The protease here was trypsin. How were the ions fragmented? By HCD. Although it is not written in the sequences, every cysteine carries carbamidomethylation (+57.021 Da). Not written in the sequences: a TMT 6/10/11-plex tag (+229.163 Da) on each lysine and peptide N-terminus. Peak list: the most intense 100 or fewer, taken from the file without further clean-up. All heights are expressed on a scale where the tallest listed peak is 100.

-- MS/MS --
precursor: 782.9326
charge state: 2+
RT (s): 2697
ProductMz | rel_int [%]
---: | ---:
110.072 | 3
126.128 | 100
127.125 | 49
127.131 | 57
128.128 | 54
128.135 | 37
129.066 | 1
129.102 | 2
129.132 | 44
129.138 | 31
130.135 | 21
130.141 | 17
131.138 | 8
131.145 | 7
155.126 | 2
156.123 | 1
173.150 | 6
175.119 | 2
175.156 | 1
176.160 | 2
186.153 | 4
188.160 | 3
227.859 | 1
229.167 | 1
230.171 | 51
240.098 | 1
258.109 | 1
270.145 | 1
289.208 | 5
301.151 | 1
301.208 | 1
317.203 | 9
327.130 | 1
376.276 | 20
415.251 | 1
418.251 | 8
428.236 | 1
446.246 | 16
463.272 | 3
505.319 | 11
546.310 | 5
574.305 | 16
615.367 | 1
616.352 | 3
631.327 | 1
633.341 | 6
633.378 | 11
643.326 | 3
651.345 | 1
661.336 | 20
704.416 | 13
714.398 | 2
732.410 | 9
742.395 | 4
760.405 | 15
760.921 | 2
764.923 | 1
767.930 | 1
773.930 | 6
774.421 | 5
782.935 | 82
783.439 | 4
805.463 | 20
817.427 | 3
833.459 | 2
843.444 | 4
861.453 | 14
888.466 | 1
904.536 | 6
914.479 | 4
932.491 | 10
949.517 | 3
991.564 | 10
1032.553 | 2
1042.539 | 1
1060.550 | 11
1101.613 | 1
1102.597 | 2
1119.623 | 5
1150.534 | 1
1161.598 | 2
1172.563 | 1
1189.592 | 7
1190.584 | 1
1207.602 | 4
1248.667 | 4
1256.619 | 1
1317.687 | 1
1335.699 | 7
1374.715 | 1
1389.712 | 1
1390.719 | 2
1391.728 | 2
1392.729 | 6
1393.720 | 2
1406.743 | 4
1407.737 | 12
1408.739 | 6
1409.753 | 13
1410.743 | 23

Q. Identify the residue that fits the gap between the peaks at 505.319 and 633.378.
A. The spacing comes out at 128.059. That corresponds to glutamine (Q), residue mass 128.059.

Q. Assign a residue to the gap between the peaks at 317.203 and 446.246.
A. The gap amounts to 129.043; the matching residue is glutamate (E) at residue mass 129.043.

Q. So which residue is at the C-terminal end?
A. Lysine, written K.

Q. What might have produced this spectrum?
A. SEQSVTAQEK
How sure: 0.99

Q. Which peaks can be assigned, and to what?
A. 126.128 (reporter ion) | 127.125 (reporter ion) | 127.131 (reporter ion) | 128.128 (reporter ion) | 128.135 (reporter ion) | 129.132 (reporter ion) | 129.138 (reporter ion) | 130.135 (reporter ion) | 130.141 (reporter ion) | 131.138 (reporter ion) | 131.145 (reporter ion) | 230.171 (tag ion) | 240.098 (int(EQ-18)) | 258.109 (int(EQ)) | 289.208 (a1) | 301.151 (int(TAQ)) | 317.203 (b1) | 376.276 (y1) | 418.251 (a2) | 428.236 (b2-18) | 446.246 (b2) | 505.319 (y2) | 546.310 (a3) | 574.305 (b3) | 615.367 (y3-18) | 616.352 (y3-17) | 633.341 (a4) | 633.378 (y3) | 643.326 (b4-18) | 661.336 (b4) | 704.416 (y4) | 732.410 (a5) | 742.395 (b5-18) | 760.405 (b5) | 773.930 (parent-18^2+) | 774.421 (parent-17^2+) | 782.935 (parent^2+) | 783.439 (parent^2+ iso1) | 805.463 (y5) | 833.459 (a6) | 843.444 (b6-18) | 861.453 (b6) | 904.536 (y6) | 914.479 (b7-18) | 932.491 (b7) | 991.564 (y7) | 1032.553 (a8) | 1042.539 (b8-18) | 1060.550 (b8) | 1101.613 (y8-18) | 1102.597 (y8-17) | 1119.623 (y8) | 1161.598 (a9) | 1172.563 (b9-17) | 1189.592 (b9) | 1248.667 (y9)

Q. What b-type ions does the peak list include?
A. b1, b2, b3, b4, b5, b6, b7, b8 and b9.

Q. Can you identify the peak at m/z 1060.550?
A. That's b8 at m/z 1060.550, in other words the first 8 residues (SEQSVTAQ), charge 1+.

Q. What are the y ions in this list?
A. y1, y2, y3, y4, y5, y6, y7, y8 and y9.

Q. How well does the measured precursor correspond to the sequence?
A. The calculated m/z is 782.9328, so the error is -0.2 ppm.